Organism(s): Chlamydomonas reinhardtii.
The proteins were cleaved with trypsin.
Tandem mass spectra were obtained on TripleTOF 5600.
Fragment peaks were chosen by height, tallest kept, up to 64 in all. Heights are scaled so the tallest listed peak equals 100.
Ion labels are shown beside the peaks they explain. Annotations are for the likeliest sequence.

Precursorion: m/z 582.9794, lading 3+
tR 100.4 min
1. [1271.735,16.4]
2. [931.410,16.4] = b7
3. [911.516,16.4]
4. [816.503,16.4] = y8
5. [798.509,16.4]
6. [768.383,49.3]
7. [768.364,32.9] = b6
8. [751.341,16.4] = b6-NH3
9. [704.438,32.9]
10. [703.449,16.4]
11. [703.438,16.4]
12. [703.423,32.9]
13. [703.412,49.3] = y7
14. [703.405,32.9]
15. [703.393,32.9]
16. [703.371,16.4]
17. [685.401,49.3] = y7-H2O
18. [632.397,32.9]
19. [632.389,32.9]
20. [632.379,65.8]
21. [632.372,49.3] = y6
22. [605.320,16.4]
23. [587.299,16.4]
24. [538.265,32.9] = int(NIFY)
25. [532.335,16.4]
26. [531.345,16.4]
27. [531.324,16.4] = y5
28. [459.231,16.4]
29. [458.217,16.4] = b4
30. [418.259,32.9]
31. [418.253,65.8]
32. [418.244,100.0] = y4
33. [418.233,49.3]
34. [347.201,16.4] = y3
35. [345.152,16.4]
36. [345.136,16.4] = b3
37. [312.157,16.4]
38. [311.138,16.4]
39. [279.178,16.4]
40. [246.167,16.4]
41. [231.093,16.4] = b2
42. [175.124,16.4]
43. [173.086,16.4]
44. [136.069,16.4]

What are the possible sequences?
TENIFYYLATIATAR (confident, 99%)

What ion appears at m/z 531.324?
At m/z 531.324 the ion is y5, which denotes the last 5 residues (IATAR), charge 1+.

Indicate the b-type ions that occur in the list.
b2, b3, b4, b6 and b7.

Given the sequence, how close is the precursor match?
The error is +10.0 ppm relative to the theoretical m/z of 582.9736.